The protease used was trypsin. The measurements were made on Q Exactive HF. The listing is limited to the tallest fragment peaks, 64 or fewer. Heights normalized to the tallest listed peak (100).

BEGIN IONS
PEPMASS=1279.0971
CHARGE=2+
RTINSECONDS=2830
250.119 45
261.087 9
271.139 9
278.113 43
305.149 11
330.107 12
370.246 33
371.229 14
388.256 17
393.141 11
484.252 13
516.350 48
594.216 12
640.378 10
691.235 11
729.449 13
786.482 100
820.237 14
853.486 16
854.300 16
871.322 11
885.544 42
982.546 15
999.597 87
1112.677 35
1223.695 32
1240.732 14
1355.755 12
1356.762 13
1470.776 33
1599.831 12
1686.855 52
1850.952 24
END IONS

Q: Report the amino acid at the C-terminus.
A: K (lysine).

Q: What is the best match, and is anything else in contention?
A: NYDSNNYSEDDQINVGNVKQLK (0.99)

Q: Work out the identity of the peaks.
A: a2 = 250.12; b2-NH3 = 261.09; internal NVG = 271.14; b2 = 278.11; y3-H2O = 370.25; y3-NH3 = 371.23; y3 = 388.26; b3 = 393.14; y4 = 516.35; b5 = 594.22; b6-NH3 = 691.24; y6 = 729.45; y7 = 786.48; b7-NH3 = 854.30; b7 = 871.32; y8 = 885.54; y9 = 999.60; y10 = 1112.68; y11-NH3 = 1223.70; y11 = 1240.73; y12 = 1355.76; y12 iso1 = 1356.76; y13 = 1470.78; y14 = 1599.83; y15 = 1686.86

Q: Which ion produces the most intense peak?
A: Ion y7 is the peak at m/z 786.482: the last 7 residues (GNVKQLK), charge 1+.

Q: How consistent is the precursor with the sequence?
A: Calculated m/z 1279.0937 implies an error of +2.7 ppm.

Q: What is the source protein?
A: Methanol dehydrogenase (Cytochrome) large subunit apoprotein (SAMN04488557_2193, A0A1I7NHC5, Hyphomicrobium facile), residues 52 to 73.